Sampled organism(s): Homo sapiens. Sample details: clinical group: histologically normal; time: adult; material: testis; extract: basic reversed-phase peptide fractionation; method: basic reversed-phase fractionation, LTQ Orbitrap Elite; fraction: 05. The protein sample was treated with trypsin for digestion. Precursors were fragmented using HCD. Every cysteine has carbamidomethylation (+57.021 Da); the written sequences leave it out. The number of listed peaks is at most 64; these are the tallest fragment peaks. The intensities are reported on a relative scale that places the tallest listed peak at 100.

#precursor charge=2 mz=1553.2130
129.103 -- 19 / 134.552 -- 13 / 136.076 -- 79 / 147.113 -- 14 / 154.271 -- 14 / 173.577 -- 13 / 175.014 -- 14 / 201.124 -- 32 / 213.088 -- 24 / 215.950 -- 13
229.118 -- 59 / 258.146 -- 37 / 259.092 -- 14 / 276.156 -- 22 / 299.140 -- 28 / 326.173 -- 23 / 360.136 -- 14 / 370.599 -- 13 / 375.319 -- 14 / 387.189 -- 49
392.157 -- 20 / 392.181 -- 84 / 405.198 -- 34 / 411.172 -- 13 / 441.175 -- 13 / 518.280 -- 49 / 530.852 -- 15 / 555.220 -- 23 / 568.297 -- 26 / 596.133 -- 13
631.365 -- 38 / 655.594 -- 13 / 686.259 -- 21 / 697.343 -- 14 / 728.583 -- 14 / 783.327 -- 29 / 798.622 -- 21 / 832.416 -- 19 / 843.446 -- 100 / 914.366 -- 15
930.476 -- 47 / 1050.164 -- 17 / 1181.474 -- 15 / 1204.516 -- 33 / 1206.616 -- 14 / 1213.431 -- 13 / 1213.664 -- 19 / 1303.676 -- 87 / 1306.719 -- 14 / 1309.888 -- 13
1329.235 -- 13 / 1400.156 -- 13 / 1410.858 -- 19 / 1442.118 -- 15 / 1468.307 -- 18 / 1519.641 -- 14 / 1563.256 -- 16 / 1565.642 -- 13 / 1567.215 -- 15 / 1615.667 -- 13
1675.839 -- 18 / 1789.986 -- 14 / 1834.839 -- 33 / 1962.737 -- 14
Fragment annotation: y1 +K = 147.113; y2 +E = 276.156; y3 +E = 405.198; y4 +L = 518.280; y5 +I = 631.365; y7 +PD = 843.446; y8 +S = 930.476; y10 +YL = 1206.616; y11 +P = 1303.676; b2 +DI = 229.118; b3 +Y = 392.181; b6 +YNN = 783.327; b7 +M = 914.366; y1-H2O = 129.103; y2-H2O = 258.146; y3-H2O = 387.189; a2 = 201.124; int PD = 213.088; int EE = 259.092; int PDI = 326.173; int YNN = 392.157; int YYN = 441.175; int YYNN = 555.220; int PDILE = 568.297; int PDILEE = 697.343; imm Y = 136.076
Peptide matches:
1) DIYYNNMEEVCGGEKPYLSPDILEEK (confidence 99%)
Modifications: only the fixed ones
Formula: C136H205N31O48S2
Mass error: +3.9 ppm
Intensity explained: 61%
Backbone bonds with an ion: 13 of 25